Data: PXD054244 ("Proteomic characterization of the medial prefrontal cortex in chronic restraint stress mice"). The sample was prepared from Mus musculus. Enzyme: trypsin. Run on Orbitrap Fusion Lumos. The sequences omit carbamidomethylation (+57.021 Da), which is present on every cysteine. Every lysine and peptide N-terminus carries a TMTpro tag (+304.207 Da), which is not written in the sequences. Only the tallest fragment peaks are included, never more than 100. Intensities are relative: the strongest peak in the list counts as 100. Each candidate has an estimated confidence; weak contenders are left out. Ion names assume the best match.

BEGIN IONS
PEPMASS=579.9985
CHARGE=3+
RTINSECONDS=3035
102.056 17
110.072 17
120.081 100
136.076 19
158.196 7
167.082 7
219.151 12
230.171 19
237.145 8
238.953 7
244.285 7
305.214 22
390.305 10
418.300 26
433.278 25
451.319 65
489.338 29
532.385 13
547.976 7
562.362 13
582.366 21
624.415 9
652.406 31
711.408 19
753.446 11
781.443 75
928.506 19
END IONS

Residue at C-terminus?
Lysine, i.e. K.

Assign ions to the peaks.
451.319: y1+ +K
582.366: y2+ +M
711.408: y3+ +E
418.300: b1+ +I
489.338: b2+ +A
652.406: b3+ +Y
781.443: b4+ +E
928.506: b5+ +F
390.305: a1+
624.415: a3+
753.446: a4+
102.056: immonium E
120.081: immonium F
136.076: immonium Y
305.214: cleaved tag

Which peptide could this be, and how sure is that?
IAYEFVEMK
Match confidence: very high